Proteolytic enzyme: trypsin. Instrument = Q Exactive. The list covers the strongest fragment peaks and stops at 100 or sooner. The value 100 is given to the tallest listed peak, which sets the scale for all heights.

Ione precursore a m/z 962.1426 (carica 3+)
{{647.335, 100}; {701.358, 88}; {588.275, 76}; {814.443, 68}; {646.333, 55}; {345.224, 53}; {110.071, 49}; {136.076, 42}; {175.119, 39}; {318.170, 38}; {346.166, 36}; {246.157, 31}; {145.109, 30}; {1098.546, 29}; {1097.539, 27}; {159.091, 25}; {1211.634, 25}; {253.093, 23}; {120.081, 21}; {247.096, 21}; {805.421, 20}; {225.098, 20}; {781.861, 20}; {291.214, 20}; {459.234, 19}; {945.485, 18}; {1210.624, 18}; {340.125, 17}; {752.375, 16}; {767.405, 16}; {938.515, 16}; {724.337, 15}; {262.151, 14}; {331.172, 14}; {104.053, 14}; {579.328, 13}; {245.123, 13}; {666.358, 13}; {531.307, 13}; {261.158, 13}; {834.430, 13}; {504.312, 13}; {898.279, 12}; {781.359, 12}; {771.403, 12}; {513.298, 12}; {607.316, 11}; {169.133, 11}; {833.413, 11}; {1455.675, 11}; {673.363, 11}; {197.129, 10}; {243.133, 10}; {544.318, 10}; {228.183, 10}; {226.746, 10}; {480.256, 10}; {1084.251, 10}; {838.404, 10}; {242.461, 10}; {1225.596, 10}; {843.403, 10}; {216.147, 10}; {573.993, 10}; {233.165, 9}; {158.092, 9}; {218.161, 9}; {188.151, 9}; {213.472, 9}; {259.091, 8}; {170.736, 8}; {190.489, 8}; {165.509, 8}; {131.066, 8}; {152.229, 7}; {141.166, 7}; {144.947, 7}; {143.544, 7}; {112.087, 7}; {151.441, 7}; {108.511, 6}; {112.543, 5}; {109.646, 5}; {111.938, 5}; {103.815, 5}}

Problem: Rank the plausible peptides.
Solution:
1) (+144.10)-ADQELLMYSHDNIIC(+57.02)GITSVAFSR, firm, 99%

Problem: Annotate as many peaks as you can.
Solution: immonium M = 104.053, immonium H = 110.071, immonium R-NH3 = 112.087, immonium F = 120.081, immonium Y = 136.076, intact tag = 145.109, y1-NH3 = 158.092, y1 = 175.119, a1 = 188.151, b1 = 216.147, y2-NH3 = 245.123, y2 = 262.151, b2 = 331.172, SHD internal = 340.125, b3 = 459.234, y4 = 480.256, y5 = 579.328, b4 = 588.275, y6 = 666.358, a5 = 673.363, b5 = 701.358, b11++ = 724.337, y7 = 767.405, b12++ = 781.359, b12++ isotope = 781.861, b6 = 814.443, b7 = 945.485, y10 = 1097.539, y10 isotope = 1098.546, y11 = 1210.624, y11 isotope = 1211.634

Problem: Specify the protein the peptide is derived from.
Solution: Guanine nucleotide-binding protein G(I)/G(S)/G(T) subunit beta-2 (Gnb2, P62880), residues 257 to 280.

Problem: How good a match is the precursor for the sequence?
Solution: The error is +1.5 ppm, given a calculated m/z of 962.1412.

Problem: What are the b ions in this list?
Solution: b1, b2, b3, b4, b5, b6, b7, b11 and b12.